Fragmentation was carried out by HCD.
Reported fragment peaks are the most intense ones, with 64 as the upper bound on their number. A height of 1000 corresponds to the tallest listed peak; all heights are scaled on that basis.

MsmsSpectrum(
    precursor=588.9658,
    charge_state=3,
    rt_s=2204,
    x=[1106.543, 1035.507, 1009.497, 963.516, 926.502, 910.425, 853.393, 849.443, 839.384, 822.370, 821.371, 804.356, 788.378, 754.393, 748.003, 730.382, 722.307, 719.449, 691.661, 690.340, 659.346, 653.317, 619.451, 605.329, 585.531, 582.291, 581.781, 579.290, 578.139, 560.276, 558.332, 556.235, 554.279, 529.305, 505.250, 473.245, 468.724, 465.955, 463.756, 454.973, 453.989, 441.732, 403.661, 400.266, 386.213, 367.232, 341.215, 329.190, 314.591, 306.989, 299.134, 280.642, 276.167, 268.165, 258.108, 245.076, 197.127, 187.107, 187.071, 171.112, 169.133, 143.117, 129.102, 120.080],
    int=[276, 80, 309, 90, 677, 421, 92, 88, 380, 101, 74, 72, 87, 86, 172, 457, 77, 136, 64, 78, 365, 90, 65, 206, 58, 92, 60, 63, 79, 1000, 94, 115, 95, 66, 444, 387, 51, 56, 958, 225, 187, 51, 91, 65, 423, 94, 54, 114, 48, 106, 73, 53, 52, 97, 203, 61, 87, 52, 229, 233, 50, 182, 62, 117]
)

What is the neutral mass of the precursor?
That works out to 1763.876 Da: (m/z − 1.00728) × 3.

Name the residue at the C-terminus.
Arginine, written R.

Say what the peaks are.
y3 +PGR: 329.190
y4 +G: 386.213
y5 +S: 473.245
y6 +S: 560.276
y6(2+): 280.642
y7 +V: 659.346
y8 +A: 730.382
y10 +PV: 926.502
y10(2+): 463.756
y13(2+) +PSV: 605.329
y16(2+) +PSN: 754.393
b2 +GE: 187.071
b3 +A: 258.108
b6 +PSN: 556.235
b9 +PSV: 839.384
b11 +PV: 1035.507
b12 +A: 1106.543
b8-18: 722.307
b9-18: 821.371
internal VA-28: 143.117
internal VP-28: 169.133
internal VA: 171.112
internal SV: 187.107
internal VP: 197.127
internal PVA: 268.165
internal PSN: 299.134
internal VPVA: 367.232

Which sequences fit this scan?
GEAPSNPSVPVAVSSGPGR - 99%

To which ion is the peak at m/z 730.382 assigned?
The peak at m/z 730.382 is the ion y8, which here means the last 8 residues (AVSSGPGR), charge 1+.

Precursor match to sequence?
The theoretical value, m/z 588.9674, yields a relative error of -2.6 ppm.